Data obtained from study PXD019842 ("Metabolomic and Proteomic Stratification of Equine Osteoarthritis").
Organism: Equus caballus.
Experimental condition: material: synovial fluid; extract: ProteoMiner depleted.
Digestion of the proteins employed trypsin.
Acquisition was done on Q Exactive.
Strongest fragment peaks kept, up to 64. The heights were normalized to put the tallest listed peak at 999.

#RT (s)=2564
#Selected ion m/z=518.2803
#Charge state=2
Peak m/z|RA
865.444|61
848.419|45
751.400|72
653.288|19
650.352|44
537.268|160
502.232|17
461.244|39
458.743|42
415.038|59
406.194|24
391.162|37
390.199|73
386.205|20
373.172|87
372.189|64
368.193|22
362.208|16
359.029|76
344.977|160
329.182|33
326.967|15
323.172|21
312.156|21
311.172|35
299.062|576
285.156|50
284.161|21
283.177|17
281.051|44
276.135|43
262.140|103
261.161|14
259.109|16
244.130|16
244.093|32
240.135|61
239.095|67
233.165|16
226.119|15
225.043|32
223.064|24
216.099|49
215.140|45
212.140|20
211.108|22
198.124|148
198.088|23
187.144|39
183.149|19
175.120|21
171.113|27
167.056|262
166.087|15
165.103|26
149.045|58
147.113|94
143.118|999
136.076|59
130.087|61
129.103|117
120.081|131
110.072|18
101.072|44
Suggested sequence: [+57.0215]-LNTLFQDK
Chance of being right: 90%
PTMs: carbamidomethylation on the N-terminus
Formula: C46H74N12O15
Precursor error: +6.2 ppm
Matched intensity: 57%
Cleavages seen: 7 of 7
From protein: Apolipoprotein A-IV (APOA4, A0A5F5PEE6)
Organism: Equus caballus
Ion assignments: 147.113: y_1; 262.140: y_2; 390.199: y_3; 537.268: y_4; 650.352: y_5; 751.400: y_6; 865.444: y_7; 171.113: b_1; 285.156: b_2; 386.205: b_3; 129.103: y_1-H2O; 130.087: y_1-NH3; 244.130: y_2-H2O; 372.189: y_3-H2O; 373.172: y_3-NH3; 848.419: y_7-NH3; 368.193: b_3-H2O; 143.118: a_1; 187.144: int. TL-CO; 198.088: int. NT-H2O; 215.140: int. TL; 216.099: int. NT; 233.165: int. LF-CO; 244.093: int. QD; 261.161: int. LF; 276.135: int. FQ; 311.172: int. NTL-H2O; 329.182: int. NTL; 362.208: int. TLF; 391.162: int. FQD; 101.072: Q immonium; 120.081: F immonium